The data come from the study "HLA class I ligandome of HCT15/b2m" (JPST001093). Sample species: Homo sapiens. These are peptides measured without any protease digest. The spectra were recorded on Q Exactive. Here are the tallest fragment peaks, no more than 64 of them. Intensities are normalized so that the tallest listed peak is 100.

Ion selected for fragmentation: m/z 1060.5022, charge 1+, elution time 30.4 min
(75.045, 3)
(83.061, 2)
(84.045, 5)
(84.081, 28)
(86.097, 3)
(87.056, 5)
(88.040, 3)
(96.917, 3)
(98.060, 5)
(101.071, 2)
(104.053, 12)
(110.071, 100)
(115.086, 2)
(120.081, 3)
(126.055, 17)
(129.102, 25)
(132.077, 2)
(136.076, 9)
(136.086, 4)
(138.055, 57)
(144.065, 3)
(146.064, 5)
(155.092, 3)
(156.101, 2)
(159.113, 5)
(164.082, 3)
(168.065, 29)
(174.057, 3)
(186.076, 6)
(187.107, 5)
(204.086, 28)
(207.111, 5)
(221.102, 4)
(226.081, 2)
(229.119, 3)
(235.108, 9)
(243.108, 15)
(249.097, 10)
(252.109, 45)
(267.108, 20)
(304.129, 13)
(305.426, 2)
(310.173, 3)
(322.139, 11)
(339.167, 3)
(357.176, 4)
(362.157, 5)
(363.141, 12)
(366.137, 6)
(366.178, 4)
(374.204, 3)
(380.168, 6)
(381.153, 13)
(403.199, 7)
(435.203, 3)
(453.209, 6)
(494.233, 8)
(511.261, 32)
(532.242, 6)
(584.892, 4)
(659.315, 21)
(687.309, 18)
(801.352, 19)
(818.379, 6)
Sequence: AYSVEHNQL [99%]
PTMs: none; Elemental formula: C46H69N13O16; Explained intensity: 43%; Backbone bonds with an ion: 5 of 8; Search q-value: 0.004; Source protein: Protein PRRC2C (PRRC2C, Q9Y520); Position in protein: 846-854; Species: Homo sapiens; Precursor neutral mass: 1059.495 Da; Residues the ladder does not order: A1-Y2, V4-E5, Q8-L9
Assigned peaks:
imm(H)	110.071
y4	511.261
a6	659.315
b7	801.352
b6	687.309
int(EHN)	381.153
int(EHN-H2O)	363.141
b3	322.139
imm(Y)	136.076
b2	235.108
y4-NH3	494.233
b4-H2O	403.199
int(HNQ)	380.168
b5-H2O	532.242
int(SVEH)	453.209
imm(E-H2O)	84.045
a2	207.111
imm(N)	87.056
int(VEH)	366.178
y3	374.204
imm(L/I)	86.097
imm(Q)	101.071